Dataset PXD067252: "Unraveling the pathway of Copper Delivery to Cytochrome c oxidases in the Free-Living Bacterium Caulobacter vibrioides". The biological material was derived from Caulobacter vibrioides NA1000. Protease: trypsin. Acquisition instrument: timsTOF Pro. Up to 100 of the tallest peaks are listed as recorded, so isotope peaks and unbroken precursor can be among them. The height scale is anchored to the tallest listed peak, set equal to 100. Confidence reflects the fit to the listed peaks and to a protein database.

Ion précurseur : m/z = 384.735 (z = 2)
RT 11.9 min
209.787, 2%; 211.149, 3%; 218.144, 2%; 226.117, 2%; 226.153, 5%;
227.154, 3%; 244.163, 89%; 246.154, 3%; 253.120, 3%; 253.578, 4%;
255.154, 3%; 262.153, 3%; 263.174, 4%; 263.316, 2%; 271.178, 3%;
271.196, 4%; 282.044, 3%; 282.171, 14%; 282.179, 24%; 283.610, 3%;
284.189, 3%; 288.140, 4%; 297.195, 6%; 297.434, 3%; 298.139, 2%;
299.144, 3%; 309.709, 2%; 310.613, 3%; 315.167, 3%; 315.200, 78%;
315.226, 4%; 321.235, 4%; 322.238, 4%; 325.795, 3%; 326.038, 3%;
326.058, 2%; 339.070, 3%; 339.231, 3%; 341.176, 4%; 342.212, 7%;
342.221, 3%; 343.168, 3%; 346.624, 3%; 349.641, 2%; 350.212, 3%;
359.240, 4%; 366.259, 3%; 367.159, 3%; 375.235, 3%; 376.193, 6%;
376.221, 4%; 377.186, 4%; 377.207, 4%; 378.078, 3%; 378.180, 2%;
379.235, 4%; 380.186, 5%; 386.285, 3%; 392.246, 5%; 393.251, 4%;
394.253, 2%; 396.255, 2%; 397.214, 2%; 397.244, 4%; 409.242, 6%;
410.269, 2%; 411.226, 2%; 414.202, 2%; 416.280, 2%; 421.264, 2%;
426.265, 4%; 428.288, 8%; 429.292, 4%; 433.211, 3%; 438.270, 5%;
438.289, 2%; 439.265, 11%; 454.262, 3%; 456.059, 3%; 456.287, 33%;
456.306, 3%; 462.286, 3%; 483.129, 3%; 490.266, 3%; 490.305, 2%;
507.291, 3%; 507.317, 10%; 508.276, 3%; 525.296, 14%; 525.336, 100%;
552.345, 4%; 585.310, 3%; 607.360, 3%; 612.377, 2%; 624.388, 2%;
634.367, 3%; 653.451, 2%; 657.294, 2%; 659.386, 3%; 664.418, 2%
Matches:
  DKPIAPK (confidence 90%)
Modifications: none | Formula: C35H61N9O10 | Explained intensity: 53% | Bonds covered: 4 of 6 | Source protein: Cobalt-zinc-cadmium resistance protein czcB (CCNA_02472, A0A0H3CAR0) | Position in protein: 83-89 | Taxon: Caulobacter vibrioides | Precursor neutral mass: 767.455 Da
Assigned peaks:
ion	m/z
b2-H2O+	226.117
y2-H2O+	226.153
y2+	244.163
y5++	263.174
internal-PIA	282.179
y3+	315.200
b3+	341.176
prec-NH3++	376.221
y4-H2O+	410.269
a4+	426.265
y4+	428.288
y4+ M+1	429.292
b4+	454.262
b5-H2O+	507.291
b5-NH3+	508.276
b5+	525.296
y5+	525.336